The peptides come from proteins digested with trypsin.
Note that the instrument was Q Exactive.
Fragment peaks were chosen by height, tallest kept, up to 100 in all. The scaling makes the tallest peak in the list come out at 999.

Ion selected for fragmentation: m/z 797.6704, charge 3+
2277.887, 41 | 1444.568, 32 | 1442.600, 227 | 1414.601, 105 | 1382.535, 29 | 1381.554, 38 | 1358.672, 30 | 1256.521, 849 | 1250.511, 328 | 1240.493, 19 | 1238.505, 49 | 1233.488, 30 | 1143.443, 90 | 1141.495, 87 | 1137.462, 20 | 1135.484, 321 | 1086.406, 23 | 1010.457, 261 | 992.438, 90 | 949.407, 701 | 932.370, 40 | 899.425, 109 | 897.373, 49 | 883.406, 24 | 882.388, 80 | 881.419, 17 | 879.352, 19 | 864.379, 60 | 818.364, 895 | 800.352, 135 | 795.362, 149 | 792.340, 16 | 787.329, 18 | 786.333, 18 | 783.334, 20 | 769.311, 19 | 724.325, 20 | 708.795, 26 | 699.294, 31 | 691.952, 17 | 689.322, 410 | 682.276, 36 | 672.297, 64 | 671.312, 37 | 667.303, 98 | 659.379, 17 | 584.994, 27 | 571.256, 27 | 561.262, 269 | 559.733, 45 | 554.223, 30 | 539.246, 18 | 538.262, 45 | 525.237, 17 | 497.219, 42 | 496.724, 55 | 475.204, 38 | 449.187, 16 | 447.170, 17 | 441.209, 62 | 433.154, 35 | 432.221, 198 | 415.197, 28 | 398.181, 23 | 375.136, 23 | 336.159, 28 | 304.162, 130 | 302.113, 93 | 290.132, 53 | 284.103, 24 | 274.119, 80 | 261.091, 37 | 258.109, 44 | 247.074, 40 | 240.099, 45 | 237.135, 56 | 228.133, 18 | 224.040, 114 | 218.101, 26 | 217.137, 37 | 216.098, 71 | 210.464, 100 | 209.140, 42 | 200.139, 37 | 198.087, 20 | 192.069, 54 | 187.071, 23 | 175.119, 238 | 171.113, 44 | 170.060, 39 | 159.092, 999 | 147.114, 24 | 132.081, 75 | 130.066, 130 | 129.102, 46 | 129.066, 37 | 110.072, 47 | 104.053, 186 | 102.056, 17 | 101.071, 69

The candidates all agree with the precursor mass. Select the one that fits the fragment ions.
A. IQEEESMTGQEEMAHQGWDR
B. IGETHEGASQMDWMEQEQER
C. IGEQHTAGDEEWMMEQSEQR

Best fit: B

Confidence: 0.99
Annotated peaks:
y1: 175.12
y2: 304.16
y3: 432.22
y4: 561.26
y5: 689.32
y6: 818.36
y7: 949.41
y7 2+: 475.20
y8: 1135.48
y9: 1250.51
y10: 1381.55
b2: 171.11
b5: 538.26
b6: 667.30
b7: 724.33
b8: 795.36
b8 2+: 398.18
b9: 882.39
b10: 1010.46
b11: 1141.50
b11 2+: 571.26
b12: 1256.52
b13: 1442.60
b14 2+: 787.33
y3-NH3: 415.20
y5-H2O: 671.31
y5-NH3: 672.30
y5-H2O 2+: 336.16
y6-H2O: 800.35
y7-NH3: 932.37
y8-NH3 2+: 559.73
y9-NH3: 1233.49
y10-H2O 2+: 682.28
b9-H2O: 864.38
b10-H2O: 992.44
b10-H2O 2+: 496.72
b10-NH3 2+: 497.22
b12-H2O: 1238.51
a13: 1414.60
internal GA: 129.07
internal GE: 187.07
internal SQ-H2O: 198.09
internal SQ: 216.10
internal EQ-H2O: 240.10
internal MD: 247.07
internal EQ: 258.11
internal ME: 261.09
internal DW-CO: 274.12
internal DW: 302.11
internal QMD: 375.14
internal MDW: 433.15
internal WME: 447.17
immonium Q: 101.07
immonium E: 102.06
immonium M: 104.05
immonium H: 110.07
immonium W: 159.09